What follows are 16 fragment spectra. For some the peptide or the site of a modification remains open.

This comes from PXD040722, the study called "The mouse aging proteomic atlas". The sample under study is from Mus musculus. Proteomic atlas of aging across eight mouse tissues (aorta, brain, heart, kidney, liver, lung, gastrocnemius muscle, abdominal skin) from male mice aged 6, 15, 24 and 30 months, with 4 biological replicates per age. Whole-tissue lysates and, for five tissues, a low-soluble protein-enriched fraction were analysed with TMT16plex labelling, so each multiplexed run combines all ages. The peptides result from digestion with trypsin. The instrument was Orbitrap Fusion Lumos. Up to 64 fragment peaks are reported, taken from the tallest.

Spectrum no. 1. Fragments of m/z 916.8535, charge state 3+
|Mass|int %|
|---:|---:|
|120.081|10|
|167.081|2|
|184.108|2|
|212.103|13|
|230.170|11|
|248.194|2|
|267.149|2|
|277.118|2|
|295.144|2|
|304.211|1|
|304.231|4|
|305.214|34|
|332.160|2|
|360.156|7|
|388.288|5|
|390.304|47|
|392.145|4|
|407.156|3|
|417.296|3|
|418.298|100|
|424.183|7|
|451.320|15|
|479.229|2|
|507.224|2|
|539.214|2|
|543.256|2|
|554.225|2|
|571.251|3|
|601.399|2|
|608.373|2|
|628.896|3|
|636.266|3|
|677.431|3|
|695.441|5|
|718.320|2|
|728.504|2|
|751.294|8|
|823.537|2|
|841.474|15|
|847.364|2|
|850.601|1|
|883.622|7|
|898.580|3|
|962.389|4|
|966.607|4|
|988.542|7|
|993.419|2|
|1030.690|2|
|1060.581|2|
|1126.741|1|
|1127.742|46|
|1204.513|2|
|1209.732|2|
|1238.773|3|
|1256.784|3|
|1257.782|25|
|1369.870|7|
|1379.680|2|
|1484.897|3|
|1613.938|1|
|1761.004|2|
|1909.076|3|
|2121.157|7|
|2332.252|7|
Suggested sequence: [+304.2071]-FGLPSVETEEVEGRPPIGVK[+304.2071]
Estimated confidence: possible, 55%
Assigned peaks: imm F at 120.081, y3++ at 304.211, y1 at 451.320, y9++ at 628.896, y8 at 1127.742, y9-H2O at 1238.773, y9 at 1256.784, y11 at 1484.897, y12 at 1613.938

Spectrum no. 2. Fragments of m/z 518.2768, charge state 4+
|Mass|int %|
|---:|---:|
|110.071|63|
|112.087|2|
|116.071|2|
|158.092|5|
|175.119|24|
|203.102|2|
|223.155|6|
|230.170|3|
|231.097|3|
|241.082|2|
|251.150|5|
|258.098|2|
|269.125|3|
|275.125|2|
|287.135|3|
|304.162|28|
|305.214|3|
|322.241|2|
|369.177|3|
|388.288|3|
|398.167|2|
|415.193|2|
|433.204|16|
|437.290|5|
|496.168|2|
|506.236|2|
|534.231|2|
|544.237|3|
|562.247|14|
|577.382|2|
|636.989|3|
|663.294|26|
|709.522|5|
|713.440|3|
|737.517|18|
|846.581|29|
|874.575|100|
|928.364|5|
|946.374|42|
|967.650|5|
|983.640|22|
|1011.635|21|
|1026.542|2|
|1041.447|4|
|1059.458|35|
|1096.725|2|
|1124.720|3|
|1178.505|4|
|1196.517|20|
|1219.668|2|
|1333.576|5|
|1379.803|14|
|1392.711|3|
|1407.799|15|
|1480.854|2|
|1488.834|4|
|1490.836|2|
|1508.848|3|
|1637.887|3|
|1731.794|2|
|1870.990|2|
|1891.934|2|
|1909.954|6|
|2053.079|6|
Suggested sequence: [+304.2071]-K[+304.2071]HHLD[-18.0106]GETEEER
Estimated confidence: possible, 55%
Other candidates: [+304.2071]-K[+304.2071]HHLDGE[-18.0106]TEEER - unlikely, 35%
Source protein: Glutathione S-transferase Mu 1 (Gstm1, P10649)
Assigned peaks for the first candidate: imm H at 110.071, imm R-NH3 at 112.087, y1-NH3 at 158.092, y1 at 175.119, int. ET-CO at 203.102, int. HL-CO at 223.155, int. ET at 231.097, int. HL at 251.150, int. HH at 275.125, y2-NH3 at 287.135, y2 at 304.162, cleaved tag at 305.214, y3-H2O at 415.193, y3 at 433.204, y4-H2O at 544.237, y4 at 562.247, y5 at 663.294, a1 at 709.522, b1 at 737.517, a2 at 846.581, b2 at 874.575, y8-H2O at 928.364, y8 at 946.374, a3 at 983.640, b3 at 1011.635, y9-H2O at 1041.447, y9 at 1059.458, a4 at 1096.725, b4 at 1124.720, y10-H2O at 1178.505, y10 at 1196.517, y11 at 1333.576, a7 at 1379.803, b7 at 1407.799, a8 at 1480.854, b8-H2O at 1490.836, b8 at 1508.848, b9 at 1637.887

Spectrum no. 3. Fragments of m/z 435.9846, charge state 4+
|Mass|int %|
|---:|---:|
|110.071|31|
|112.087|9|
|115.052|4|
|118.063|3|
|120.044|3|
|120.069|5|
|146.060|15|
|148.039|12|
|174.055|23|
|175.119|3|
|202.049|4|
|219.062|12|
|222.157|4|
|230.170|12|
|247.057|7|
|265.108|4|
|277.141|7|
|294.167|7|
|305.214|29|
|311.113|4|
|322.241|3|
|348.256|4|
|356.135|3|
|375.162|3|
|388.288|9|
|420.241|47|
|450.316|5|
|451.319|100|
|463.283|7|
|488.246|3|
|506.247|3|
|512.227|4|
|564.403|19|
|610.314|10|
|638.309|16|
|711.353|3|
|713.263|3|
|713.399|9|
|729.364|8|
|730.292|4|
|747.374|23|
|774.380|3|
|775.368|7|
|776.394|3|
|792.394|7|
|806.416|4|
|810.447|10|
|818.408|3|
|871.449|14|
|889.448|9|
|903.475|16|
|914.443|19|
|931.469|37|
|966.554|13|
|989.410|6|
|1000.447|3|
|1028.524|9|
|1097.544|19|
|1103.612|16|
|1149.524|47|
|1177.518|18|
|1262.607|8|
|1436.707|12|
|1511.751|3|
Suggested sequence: [+304.2071]-DW[+31.9898]HRPC[+45.9877]LK[+304.2071]
Estimated confidence: possible, 40%
Assigned peaks: imm H at 110.071, imm R-NH3 at 112.087, int. PC[+45.9877]-CO at 219.062, int. PC[+45.9877] at 247.057, int. HR at 294.167, cleaved tag at 305.214, int. W[+31.9898]H at 356.135, b1 at 420.241, y1 at 451.319, b5-NH3++ at 506.247, y2 at 564.403, a2 at 610.314, b2 at 638.309, y3 at 713.399, a3 at 747.374, b3 at 775.368, y4 at 810.447, a4 at 903.475, b4-NH3 at 914.443, b4 at 931.469, y5 at 966.554, b5 at 1028.524, y6 at 1103.612, a6 at 1149.524, b6 at 1177.518

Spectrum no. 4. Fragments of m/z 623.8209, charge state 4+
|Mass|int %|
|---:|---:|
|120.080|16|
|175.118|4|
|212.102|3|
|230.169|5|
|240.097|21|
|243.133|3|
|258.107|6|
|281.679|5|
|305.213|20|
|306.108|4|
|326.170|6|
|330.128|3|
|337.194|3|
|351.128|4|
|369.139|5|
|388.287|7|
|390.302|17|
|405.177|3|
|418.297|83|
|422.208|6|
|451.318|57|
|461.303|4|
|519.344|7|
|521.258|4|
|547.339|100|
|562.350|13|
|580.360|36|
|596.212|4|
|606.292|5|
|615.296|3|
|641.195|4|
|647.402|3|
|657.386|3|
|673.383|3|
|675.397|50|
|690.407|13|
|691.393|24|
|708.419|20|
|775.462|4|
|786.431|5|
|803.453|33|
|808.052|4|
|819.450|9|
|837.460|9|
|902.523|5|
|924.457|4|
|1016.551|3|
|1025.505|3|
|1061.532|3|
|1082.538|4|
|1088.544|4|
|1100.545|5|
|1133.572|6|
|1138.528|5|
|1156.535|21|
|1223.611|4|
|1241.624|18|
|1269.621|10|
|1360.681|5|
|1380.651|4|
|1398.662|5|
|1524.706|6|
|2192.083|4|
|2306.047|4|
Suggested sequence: [+304.2071]-LEQQVDDLEGSLEQEK[+304.2071] with an aluminium ion in place of three protons (+23.958 Da) (unlocalised)
Estimated confidence: probable, 90%
Assigned peaks: int. EQ-H2O at 240.097, int. LE at 243.133, int. EQ at 258.107, y2-H2O++ at 281.679, cleaved tag at 305.213, a1 at 390.302, b1 at 418.297, y1 at 451.318, a2 at 519.344, b2 at 547.339, y2-H2O at 562.350, y2 at 580.360, a3 at 647.402, b3-H2O at 657.386, b3 at 675.397, y3-H2O at 690.407, y3-NH3 at 691.393, y3 at 708.419, a4 at 775.462, b4-NH3 at 786.431, b4 at 803.453, y4-H2O at 819.450, y4 at 837.460, b5 at 902.523, b7-H2O at 1138.528, b7 at 1156.535, a8 at 1241.624, b8 at 1269.621, b9-H2O at 1380.651, b9 at 1398.662, b11-H2O at 1524.706

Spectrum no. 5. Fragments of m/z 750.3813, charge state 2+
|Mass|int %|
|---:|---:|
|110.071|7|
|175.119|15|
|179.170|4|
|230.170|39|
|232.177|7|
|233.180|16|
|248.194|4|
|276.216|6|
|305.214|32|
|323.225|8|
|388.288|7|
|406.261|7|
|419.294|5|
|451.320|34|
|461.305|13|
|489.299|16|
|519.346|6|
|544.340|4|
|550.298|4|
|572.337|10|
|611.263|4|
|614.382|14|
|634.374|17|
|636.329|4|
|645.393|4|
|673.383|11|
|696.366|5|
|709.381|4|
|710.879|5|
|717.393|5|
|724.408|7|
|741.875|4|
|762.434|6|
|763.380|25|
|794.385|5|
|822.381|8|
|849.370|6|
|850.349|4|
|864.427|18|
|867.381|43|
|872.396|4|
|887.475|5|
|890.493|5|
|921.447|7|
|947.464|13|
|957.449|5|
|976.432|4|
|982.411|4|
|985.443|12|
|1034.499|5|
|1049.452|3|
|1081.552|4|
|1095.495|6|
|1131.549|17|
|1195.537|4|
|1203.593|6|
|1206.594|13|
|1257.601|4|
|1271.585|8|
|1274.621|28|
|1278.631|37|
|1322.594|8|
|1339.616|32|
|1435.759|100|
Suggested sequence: [+304.2071]-PSM[+15.9949]TC[+45.9877]YK[+304.2071]
Estimated confidence: likely, 75%
Assigned peaks: cleaved tag at 305.214, y1 at 451.320, a2 at 461.305, b2 at 489.299, b3-CH4SO at 572.337, y2 at 614.382, b3 at 636.329, b4-CH4SO at 673.383, precursor-NH3++ at 741.875, y3 at 763.380, b5-CH4SO at 822.381, y4 at 864.427, y5-CH4SO at 947.464, b6-CH4SO at 985.443, y6-CH4SO at 1034.499

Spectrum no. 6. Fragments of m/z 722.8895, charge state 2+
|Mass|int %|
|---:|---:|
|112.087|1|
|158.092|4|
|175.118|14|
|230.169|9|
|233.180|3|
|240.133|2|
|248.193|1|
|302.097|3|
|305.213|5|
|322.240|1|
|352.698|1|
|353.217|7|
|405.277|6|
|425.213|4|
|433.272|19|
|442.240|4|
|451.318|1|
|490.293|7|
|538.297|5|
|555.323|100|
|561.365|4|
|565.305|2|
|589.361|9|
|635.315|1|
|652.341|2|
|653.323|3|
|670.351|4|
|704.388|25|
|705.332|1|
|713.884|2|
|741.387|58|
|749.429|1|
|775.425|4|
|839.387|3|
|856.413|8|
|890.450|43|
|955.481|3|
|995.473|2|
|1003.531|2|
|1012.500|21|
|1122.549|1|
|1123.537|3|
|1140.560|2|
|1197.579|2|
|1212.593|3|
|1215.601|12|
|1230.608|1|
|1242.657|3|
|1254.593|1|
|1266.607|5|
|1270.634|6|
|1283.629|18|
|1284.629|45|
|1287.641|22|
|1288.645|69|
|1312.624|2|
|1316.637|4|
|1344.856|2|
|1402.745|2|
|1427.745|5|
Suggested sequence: [+304.2071]-QGVDADIN[-17.0265]GLR
Estimated confidence: likely, 70%
Assigned peaks: imm R-NH3 at 112.087, y1-NH3 at 158.092, y1 at 175.118, int. DAD at 302.097, cleaved tag at 305.213, a1 at 405.277, y4-NH3 at 425.213, b1 at 433.272, y4 at 442.240, b2 at 490.293, y5-NH3 at 538.297, y5 at 555.323, a3 at 561.365, b3 at 589.361, y6-H2O at 652.341, y6-NH3 at 653.323, y6 at 670.351, b4 at 704.388, precursor-H2O++ at 713.884, y7 at 741.387, b5 at 775.425, y8-NH3 at 839.387, y8 at 856.413, b6 at 890.450, y9 at 955.481, y10-NH3 at 995.473, b7 at 1003.531, y10 at 1012.500

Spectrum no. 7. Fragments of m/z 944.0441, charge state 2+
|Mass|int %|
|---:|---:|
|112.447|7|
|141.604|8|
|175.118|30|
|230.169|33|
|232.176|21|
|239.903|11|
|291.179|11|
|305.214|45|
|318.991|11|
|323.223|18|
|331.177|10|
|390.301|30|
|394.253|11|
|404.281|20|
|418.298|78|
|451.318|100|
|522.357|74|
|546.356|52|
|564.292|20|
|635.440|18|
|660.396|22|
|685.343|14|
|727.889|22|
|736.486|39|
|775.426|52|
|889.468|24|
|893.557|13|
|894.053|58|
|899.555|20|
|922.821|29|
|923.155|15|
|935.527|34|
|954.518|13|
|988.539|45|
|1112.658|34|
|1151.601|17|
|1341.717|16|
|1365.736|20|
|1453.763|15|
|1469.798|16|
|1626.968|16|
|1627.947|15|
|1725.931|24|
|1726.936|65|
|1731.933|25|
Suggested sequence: [+304.2071]-LQNN[+0.9840]NVYTIAK[+304.2071]
Estimated confidence: confident, 99%
Precursor mass error: -1.2 ppm
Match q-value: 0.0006
Source protein: AP-2 complex subunit beta (Ap2b1, Q9DBG3)
Assigned peaks: cleaved tag at 305.214, a1 at 390.301, b1 at 418.298, y1 at 451.318, y2 at 522.357, b2 at 546.356, y3 at 635.440, b3 at 660.396, y4 at 736.486, b4 at 775.426, b5 at 889.468, y5 at 899.555, precursor-NH3++ at 935.527, b6 at 988.539, y7 at 1112.658, b7 at 1151.601, y9 at 1341.717, b9 at 1365.736, y10 at 1469.798

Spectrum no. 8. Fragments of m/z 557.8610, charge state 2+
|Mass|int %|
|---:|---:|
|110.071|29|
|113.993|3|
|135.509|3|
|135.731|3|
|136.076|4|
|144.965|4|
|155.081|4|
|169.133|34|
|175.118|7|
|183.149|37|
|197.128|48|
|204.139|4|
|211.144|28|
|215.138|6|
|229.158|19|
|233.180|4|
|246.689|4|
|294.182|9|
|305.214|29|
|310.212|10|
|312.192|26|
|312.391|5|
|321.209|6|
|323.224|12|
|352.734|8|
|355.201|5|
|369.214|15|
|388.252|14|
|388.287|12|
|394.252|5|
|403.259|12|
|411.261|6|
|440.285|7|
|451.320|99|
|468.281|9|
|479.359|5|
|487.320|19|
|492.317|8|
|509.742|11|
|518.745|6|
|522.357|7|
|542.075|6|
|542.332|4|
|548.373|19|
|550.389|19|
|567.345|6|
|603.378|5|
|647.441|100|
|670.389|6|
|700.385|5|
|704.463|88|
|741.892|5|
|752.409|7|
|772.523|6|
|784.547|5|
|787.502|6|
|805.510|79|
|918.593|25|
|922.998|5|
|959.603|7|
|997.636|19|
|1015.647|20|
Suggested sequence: VPLTGPVK[+304.2071]
Estimated confidence: confident, 99%
Precursor mass error: -0.7 ppm
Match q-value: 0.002
Source protein: Sarcoplasmic/endoplasmic reticulum calcium ATPase 1 (Atp2a1, Q8R429)
Assigned peaks: int. GP at 155.081, a2 at 169.133, int. PL-CO at 183.149, b2 at 197.128, int. PL at 211.144, int. LT at 215.138, int. PLT-H2O at 294.182, cleaved tag at 305.214, b3 at 310.212, int. PLT at 312.192, y4++ at 352.734, int. TGPV at 355.201, int. PLTG at 369.214, y5-H2O++ at 394.252, y5++ at 403.259, b4 at 411.261, a5 at 440.285, y1 at 451.320, b5 at 468.281, y2 at 550.389, y3 at 647.441, y4 at 704.463, y5-H2O at 787.502, y5 at 805.510, y6 at 918.593, y7-H2O at 997.636, y7 at 1015.647

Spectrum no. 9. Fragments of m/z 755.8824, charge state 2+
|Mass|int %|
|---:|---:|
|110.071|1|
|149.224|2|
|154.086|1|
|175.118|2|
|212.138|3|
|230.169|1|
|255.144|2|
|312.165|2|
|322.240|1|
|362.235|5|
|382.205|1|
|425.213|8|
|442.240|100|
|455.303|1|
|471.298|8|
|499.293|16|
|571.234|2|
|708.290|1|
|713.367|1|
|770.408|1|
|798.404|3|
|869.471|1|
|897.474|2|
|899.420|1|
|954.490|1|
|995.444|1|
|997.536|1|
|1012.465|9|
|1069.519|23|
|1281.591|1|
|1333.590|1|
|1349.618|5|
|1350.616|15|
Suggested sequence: [+304.2071]-GHP[+15.9949]GEVGDP[+15.9949]GPR
Estimated confidence: likely, 75%
Assigned peaks: imm H at 110.071, y1 at 175.118, y2-NH3 at 255.144, y3-NH3 at 312.165, b1 at 362.235, y4-NH3 at 425.213, y4 at 442.240, a2 at 471.298, b2 at 499.293, int. P[+15.9949]GEVGD at 571.234, a5 at 770.408, b5 at 798.404, a6 at 869.471, b6 at 897.474, y9 at 899.420, b7 at 954.490, y10-NH3 at 995.444, y10 at 1012.465, b8 at 1069.519

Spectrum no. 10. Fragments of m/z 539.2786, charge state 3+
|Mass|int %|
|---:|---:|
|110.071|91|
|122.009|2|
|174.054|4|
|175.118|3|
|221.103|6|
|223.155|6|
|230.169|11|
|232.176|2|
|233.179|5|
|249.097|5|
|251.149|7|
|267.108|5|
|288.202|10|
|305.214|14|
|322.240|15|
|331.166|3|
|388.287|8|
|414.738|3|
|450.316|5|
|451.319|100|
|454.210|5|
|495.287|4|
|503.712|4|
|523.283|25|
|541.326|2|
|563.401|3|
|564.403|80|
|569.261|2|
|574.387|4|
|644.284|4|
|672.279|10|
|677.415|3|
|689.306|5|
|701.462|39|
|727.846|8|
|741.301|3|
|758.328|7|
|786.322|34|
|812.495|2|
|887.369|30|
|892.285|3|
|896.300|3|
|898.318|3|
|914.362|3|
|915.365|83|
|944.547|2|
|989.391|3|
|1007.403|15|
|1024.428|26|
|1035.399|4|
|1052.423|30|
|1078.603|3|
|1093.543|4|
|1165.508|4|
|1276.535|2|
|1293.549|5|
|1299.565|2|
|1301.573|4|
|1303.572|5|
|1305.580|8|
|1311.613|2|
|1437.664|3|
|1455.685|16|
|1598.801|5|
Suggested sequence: [+304.2071]-W[+31.9898]C[+45.9877]NEHLK[+304.2071]
Estimated confidence: possible, 40%
Assigned peaks: imm H at 110.071, int. HL-CO at 223.155, int. EH-H2O at 249.097, int. HL at 251.149, int. EH at 267.108, cleaved tag at 305.214, y1 at 451.319, a1 at 495.287, b1 at 523.283, y2 at 564.403, a2 at 644.284, b2 at 672.279, y3 at 701.462, a3 at 758.328, b3 at 786.322, y4-H2O at 812.495, a4 at 887.369, b4 at 915.365, y5 at 944.547, a5 at 1024.428, b5-NH3 at 1035.399, b5 at 1052.423, y6 at 1093.543, b6 at 1165.508

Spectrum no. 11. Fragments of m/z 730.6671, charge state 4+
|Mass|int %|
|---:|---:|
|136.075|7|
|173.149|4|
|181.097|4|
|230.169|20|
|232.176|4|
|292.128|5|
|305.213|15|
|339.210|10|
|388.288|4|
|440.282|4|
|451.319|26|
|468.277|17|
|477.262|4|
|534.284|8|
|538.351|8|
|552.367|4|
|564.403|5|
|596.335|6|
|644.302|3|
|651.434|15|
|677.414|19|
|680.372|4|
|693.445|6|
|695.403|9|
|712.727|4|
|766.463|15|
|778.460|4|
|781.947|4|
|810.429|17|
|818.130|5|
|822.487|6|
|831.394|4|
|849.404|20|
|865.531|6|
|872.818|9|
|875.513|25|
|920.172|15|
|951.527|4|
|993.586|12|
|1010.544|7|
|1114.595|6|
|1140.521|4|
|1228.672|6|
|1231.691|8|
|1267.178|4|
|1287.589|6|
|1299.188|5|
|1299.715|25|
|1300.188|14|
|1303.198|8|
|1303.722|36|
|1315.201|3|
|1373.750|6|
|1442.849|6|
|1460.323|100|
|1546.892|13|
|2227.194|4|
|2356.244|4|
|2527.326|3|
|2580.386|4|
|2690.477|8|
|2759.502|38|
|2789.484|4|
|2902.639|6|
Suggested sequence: [+304.2071]-YSQK[+304.2071]E[+14.0157]DK[+304.2071]YEEEIK[+304.2071]
Estimated confidence: possible, 45%
Other candidates: [+304.2071]-YSQK[+304.2071]ED[+14.0157]K[+304.2071]YEEEIK[+304.2071] - possible, 40%
Assigned peaks for the first candidate: imm Y at 136.075, cleaved tag at 305.213, a1 at 440.282, y1 at 451.319, b1 at 468.277, y2 at 564.403, y3 at 693.445, y12+++ at 818.130, y4 at 822.487, y5 at 951.527, y6 at 1114.595, b6 at 1373.750, precursor++ at 1460.323, y7 at 1546.892, b10 at 2227.194, b11 at 2356.244

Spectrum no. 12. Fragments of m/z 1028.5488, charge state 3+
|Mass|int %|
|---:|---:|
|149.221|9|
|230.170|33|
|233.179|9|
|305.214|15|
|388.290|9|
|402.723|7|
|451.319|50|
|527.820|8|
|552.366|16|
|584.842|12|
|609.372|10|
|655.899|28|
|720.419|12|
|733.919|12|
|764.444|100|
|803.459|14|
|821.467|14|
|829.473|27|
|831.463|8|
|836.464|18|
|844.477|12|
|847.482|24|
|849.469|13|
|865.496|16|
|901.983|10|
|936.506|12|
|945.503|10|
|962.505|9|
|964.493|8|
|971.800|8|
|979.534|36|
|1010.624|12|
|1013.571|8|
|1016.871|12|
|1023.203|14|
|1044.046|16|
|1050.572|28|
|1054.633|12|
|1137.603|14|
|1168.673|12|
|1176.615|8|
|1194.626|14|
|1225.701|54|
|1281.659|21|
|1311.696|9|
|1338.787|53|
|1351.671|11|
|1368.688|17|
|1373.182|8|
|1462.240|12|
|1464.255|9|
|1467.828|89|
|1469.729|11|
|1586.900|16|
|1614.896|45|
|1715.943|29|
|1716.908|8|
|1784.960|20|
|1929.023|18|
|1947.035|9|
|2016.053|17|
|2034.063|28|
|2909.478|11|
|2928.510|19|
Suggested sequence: [+304.2071]-TK[+304.2071]SENGLEFTSSGSANTE[-18.0106]TTK[+304.2071]
Estimated confidence: likely, 70%
Other candidates: [+304.2071]-TK[+304.2071]SENGLEFTSSGSANTET[-18.0106]TK[+304.2071] - unlikely, 15%
Source protein: Non-selective voltage-gated ion channel VDAC1 (Vdac1, Q60932)
Assigned peaks for the first candidate: cleaved tag at 305.214, y1 at 451.319, b4++ at 527.820, y2 at 552.366, b5++ at 584.842, y4 at 764.444, y5-H2O at 847.482, b10-H2O++ at 849.469, y5 at 865.496, b11++ at 901.983, b12-H2O++ at 936.506, b12++ at 945.503, y6-NH3 at 962.505, y6 at 979.534, b15-H2O++ at 1044.046, y7 at 1050.572, b4 at 1054.633, y8 at 1137.603, b5 at 1168.673, y9-H2O at 1176.615, y9 at 1194.626, b6 at 1225.701, y10 at 1281.659, b7 at 1338.787, y11-NH3 at 1351.671, y11 at 1368.688, b8 at 1467.828, y12 at 1469.729, a9 at 1586.900, b9 at 1614.896, b10 at 1715.943, b11-H2O at 1784.960, b13-H2O at 1929.023, b13 at 1947.035, b14-H2O at 2016.053, b14 at 2034.063

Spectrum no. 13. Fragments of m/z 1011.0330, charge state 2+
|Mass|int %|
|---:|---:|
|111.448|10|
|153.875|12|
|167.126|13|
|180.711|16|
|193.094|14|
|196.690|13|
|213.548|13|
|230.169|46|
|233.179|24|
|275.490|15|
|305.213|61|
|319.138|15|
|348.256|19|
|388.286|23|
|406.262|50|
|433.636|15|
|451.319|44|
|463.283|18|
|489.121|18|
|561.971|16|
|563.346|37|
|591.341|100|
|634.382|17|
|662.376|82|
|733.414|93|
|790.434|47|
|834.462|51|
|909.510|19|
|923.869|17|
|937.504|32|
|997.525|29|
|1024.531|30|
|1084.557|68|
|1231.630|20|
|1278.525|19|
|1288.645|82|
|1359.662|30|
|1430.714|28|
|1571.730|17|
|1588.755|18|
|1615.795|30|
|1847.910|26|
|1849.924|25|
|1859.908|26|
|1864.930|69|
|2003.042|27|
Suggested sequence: [+304.2071]-TGQAAGFSYTD[-18.0106]ANK[+304.2071]
Estimated confidence: possible, 55%
Other candidates: [+304.2071]-TGQAAGFSYT[-18.0106]DANK[+304.2071] - unlikely, 35%
Source protein: Cytochrome c, somatic (Cycs, P62897)
Assigned peaks for the first candidate: cleaved tag at 305.213, b1 at 406.262, y1 at 451.319, b2 at 463.283, a3 at 563.346, b3 at 591.341, a4 at 634.382, b4 at 662.376, b5 at 733.414, b6 at 790.434, y5 at 834.462, a7 at 909.510, b7 at 937.504, y6 at 997.525, b8 at 1024.531, y7 at 1084.557, y8 at 1231.630, b10 at 1288.645, y11 at 1430.714, y13 at 1615.795

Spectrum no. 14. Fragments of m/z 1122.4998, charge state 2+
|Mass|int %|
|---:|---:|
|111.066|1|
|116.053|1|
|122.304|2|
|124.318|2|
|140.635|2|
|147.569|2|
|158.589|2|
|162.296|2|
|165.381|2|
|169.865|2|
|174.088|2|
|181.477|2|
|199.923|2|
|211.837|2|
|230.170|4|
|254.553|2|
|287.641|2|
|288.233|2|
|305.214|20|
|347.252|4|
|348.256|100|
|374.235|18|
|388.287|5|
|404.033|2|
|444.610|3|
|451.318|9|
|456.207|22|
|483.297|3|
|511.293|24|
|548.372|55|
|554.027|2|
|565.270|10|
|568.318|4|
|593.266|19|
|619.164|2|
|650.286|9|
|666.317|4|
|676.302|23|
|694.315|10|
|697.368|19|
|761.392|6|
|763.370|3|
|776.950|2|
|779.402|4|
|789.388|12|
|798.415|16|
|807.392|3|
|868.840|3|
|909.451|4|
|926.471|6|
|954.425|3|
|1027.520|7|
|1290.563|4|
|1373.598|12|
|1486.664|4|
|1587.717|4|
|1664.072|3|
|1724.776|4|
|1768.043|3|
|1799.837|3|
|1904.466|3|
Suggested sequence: [+304.2071]-C[+47.9847]HTIM[+15.9949]NC[+45.9877]TQTC[+45.9877]PK[+304.2071]
Estimated confidence: possible, 40%
Assigned peaks: cleaved tag at 305.214, y1 at 451.318, b1 at 456.207, y2 at 548.372, a2 at 565.270, b2 at 593.266, a3 at 666.317, b3-H2O at 676.302, b3 at 694.315, y3 at 697.368, a4 at 779.402, b4-H2O at 789.388, y4 at 798.415, b4 at 807.392, y5-NH3 at 909.451, y5 at 926.471, b5 at 954.425, y6 at 1027.520, y8 at 1290.563, y9-CH4SO at 1373.598, y11-CH4SO at 1587.717, y12-CH4SO at 1724.776

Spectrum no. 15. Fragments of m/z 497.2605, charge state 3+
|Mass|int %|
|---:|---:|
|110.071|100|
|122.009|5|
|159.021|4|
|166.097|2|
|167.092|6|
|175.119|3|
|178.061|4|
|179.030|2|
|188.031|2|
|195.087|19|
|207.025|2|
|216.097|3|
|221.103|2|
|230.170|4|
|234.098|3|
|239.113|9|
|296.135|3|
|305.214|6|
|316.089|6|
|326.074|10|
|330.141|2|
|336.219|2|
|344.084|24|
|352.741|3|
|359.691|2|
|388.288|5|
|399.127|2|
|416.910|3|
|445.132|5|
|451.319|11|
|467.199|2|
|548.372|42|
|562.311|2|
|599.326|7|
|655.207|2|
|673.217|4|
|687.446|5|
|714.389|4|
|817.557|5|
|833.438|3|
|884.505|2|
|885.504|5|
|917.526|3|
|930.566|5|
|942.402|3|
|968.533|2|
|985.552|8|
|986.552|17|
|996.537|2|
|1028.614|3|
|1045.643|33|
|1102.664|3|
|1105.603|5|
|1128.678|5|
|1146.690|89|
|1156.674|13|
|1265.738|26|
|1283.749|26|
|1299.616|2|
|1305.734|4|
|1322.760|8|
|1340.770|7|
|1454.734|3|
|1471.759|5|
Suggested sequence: C[+45.9877]GHTNNLRPK[+304.2071]
Estimated confidence: probable, 90%
Assigned peaks: imm H at 110.071, a1 at 122.009, int. GH-CO at 167.092, a2 at 179.030, int. GH at 195.087, b2 at 207.025, int. TN at 216.097, int. HT-H2O at 221.103, int. HT at 239.113, int. GHT at 296.135, cleaved tag at 305.214, a3 at 316.089, b3-H2O at 326.074, int. TNN at 330.141, b3 at 344.084, y3++ at 352.741, b4 at 445.132, y1 at 451.319, int. HTNN at 467.199, y2 at 548.372, b6-H2O at 655.207, b6 at 673.217, y3-NH3 at 687.446, y4 at 817.557, b8 at 942.402, y6-NH3 at 1028.614, y6 at 1045.643, y7-H2O at 1128.678, y7 at 1146.690, y8-H2O at 1265.738, y8 at 1283.749, y9-H2O at 1322.760, y9 at 1340.770

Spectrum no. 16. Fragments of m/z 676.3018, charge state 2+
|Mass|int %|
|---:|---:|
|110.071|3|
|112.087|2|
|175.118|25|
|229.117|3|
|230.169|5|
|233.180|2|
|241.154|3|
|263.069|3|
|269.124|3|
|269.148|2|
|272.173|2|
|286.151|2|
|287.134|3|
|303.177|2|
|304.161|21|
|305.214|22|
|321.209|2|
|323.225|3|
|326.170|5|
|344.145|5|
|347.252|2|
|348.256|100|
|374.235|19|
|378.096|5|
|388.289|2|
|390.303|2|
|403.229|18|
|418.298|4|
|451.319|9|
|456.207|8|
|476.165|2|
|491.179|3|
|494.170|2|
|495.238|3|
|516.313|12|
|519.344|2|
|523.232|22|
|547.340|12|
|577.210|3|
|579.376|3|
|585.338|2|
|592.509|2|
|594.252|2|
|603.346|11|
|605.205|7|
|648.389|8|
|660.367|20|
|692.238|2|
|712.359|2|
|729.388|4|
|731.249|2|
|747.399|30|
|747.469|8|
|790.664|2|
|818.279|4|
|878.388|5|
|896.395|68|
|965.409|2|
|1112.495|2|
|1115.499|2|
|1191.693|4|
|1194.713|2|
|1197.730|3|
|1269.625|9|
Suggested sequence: [+304.2071]-C[+47.9847]C[+45.9877]SGSLVER
Estimated confidence: possible, 40%
Assigned peaks: imm R-NH3 at 112.087, y1 at 175.118, int. VE at 229.117, y2-H2O at 286.151, y2-NH3 at 287.134, y2 at 304.161, cleaved tag at 305.214, y3 at 403.229, b1 at 456.207, y4 at 516.313, a2 at 577.210, y5-H2O at 585.338, y5 at 603.346, b2 at 605.205, y6 at 660.367, b3 at 692.238, y7-H2O at 729.388, b4-H2O at 731.249, y7 at 747.399, b5-H2O at 818.279, y8-H2O at 878.388, y8 at 896.395